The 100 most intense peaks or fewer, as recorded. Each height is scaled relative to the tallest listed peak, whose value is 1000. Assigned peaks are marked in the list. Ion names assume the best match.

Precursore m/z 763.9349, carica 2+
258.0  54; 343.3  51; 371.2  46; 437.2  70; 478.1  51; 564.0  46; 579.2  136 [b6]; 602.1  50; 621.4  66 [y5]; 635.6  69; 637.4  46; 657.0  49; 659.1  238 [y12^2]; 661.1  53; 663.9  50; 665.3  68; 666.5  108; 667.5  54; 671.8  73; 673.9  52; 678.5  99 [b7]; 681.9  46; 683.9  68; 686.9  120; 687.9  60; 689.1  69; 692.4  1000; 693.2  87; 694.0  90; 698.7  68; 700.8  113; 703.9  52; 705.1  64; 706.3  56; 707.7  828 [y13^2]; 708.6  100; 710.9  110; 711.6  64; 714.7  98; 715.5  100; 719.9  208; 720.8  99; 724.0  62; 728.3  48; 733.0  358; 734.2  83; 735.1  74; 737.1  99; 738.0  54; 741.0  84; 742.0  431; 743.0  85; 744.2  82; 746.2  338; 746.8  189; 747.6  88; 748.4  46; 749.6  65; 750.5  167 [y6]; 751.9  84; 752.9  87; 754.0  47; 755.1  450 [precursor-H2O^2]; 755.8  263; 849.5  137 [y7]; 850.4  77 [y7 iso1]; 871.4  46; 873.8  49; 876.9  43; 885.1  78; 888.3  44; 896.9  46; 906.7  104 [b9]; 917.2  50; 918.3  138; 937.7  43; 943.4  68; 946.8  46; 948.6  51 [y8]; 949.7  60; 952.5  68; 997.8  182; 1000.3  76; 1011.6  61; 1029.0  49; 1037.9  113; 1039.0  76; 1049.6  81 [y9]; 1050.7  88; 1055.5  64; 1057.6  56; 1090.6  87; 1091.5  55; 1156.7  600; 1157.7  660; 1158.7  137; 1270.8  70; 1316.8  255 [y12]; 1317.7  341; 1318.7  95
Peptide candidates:
- IPPVATVVEGELFR, probability 95%
Precursor mass error: +3.2 ppm; Protein match: Formamidase (KP509_14G081500, A0A8T2TDJ1); Residues the ladder does not order: P3-A5, G10-R14

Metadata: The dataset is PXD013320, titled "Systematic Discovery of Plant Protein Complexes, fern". The sample derives from Ceratopteris richardii. Experimental condition: run type: fraction series; material: frond extract; extract: native extract, size exclusion chromatography. Cleaved with trypsin. Instrument used: Orbitrap Fusion. MS2 resolution: low (0.5 m/z tolerance).